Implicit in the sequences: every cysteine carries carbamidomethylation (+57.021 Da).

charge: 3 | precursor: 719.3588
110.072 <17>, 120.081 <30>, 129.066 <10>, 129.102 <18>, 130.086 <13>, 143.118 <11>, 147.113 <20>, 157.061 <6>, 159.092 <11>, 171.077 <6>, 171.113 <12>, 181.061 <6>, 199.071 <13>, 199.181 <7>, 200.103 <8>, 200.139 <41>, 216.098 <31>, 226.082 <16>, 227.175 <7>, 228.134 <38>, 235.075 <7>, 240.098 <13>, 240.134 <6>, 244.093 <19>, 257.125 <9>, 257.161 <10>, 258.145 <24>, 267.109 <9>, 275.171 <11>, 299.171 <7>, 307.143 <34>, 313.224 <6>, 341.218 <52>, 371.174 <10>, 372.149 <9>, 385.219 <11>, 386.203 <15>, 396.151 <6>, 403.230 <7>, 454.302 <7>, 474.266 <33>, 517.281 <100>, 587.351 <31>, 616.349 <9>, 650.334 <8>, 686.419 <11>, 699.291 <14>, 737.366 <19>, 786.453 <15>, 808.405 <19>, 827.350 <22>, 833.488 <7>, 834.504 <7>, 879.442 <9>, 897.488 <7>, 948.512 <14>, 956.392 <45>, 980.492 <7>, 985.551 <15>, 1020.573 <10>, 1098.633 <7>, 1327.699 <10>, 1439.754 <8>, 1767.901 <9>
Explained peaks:
147.11 y1
275.17 y2
403.23 y3
474.27 y4
587.35 y5
686.42 y6
833.49 y7
948.51 y8
1327.70 y11
244.09 b2
372.15 b3
129.10 y1-H2O
130.09 y1-NH3
257.16 y2-H2O
258.15 y2-NH3
385.22 y3-H2O
386.20 y3-NH3
1767.90 y15-NH3
226.08 b2-H2O
216.10 a2
396.15 EHE internal
110.07 immonium H
120.08 immonium F
Peptide: NEQQSLEHELDFVLAQQK
Estimated confidence: firm
Molecular formula: C93H146N26O33
Calculated monoisotopic mass: 2155.0546 Da
Mass error: +0.0 ppm
Share of listed intensity explained: 36%
Bond coverage: 11 of 17
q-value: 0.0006
Precursor neutral mass: 2155.055 Da
Stretches of unproven order: N1-E2, Q4-E7, H8-L10

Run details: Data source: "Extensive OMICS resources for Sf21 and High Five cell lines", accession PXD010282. Organisms in this study: Spodoptera frugiperda and Trichoplusia ni. The sample: strain: Sf21; material: cells; extract: tryptic peptides, high pH reversed-phase prefractionated; method: MaxQuant Andromeda peak list, HCD FTMS. Proteins were proteolysed with trypsin. Charge deconvolution was applied to those fragments whose charge was readable.